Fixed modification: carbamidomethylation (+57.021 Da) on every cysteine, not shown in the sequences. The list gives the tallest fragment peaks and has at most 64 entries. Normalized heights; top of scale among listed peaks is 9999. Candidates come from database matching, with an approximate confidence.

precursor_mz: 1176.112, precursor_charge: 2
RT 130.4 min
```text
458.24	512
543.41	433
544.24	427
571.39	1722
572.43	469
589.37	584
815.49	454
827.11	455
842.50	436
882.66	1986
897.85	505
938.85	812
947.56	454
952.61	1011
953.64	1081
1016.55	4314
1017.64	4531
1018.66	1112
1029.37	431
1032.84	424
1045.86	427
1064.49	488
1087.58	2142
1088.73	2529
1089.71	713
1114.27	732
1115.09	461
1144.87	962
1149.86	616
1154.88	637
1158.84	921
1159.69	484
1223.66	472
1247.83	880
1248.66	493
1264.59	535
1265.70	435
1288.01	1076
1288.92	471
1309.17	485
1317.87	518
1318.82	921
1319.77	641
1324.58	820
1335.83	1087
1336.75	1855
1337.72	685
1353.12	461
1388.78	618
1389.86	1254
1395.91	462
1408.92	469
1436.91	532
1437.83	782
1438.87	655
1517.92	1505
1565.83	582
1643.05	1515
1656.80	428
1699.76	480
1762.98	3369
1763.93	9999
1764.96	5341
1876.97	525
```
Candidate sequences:
1. GFTVAIPNYTSLAPM[Oxidation]LEQLNR 0.90
Theoretical neutral mass: 2350.1991 Da | Explained intensity: 30% | Bond coverage: 6 of 20 | Protein: Lipid II isoglutaminyl synthase (glutamine-hydrolyzing) subunit MurT (murT, A0A0H3JUU7) | Residues: 410-430 | Taxon: Staphylococcus aureus | Measured neutral mass: 2350.209 Da | Order not fixed by the main ion series: G1-A5, P7-Y9, S11-L12, P14-R21
What each peak is:
1016.55,y8
1762.98,y15
1087.58,y9
571.39,b6-H2O
1335.83,b13
1288.01,y11
1318.82,b13-NH3
1247.83,b12-NH3
938.85,y16++
1319.77,b13-NH3 isotope
1388.78,y12
589.37,b6
1264.59,b12
1317.87,b13-H2O
458.24,b5-H2O
1248.66,b12-NH3 isotope
1064.49,b10
1288.92,y11 isotope
572.43,b6-H2O isotope
1265.70,b12 isotope

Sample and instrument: The sample material stems from Staphylococcus aureus subsp. aureus str. Newman. Sample conditions: strain: Newman; material: cells; medium: chemically defined medium without methionine; treatment: methionine addition after methionine deprivation; dose: 10 mM methionine; time: 60 min after methionine addition; method: Orbitrap Elite, label-free. Digestion enzyme: trypsin. Precursor fragmentation: CID. Fragment masses are of low resolution, good to about 0.5 m/z.